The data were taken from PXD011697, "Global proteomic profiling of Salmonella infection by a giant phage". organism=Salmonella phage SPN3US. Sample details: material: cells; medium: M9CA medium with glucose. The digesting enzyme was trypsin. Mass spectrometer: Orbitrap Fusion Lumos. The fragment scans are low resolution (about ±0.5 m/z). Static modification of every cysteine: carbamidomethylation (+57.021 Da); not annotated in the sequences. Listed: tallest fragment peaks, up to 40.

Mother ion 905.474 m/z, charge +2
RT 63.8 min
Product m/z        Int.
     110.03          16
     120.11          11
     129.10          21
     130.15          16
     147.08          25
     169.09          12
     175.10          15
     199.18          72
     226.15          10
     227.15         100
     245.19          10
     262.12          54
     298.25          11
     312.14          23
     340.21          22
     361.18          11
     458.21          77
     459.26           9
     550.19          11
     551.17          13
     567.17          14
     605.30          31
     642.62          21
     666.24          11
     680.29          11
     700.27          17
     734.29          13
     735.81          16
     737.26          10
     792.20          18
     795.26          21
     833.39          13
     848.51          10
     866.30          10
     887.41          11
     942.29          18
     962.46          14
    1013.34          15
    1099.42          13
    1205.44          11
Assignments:
y1 147.08
y2 262.12
y3 361.18
y4 458.21
y5 605.30
y6 734.29
y7 833.39
y8 962.46
y9 1099.42
y9^2 550.19
y12^2 700.27
y13^2 735.81
b2 227.15
b3 340.21
b8 848.51
b11 1205.44
y1-18 129.10
a2 199.18
a3 312.14
imm(H) 110.03
imm(F) 120.11
y4 M+1 459.26
First choice: LLLAN[+0.9840]GQHEVEFPVDK - 90% or LLLANGQ[+0.9840]HEVEFPVDK - 10%
Same sequence; the site is what is uncertain.
Modifications: deamidation on N5
Calculated monoisotopic mass: 1808.9309 Da
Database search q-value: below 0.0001
Precursor neutral mass: 1808.933 Da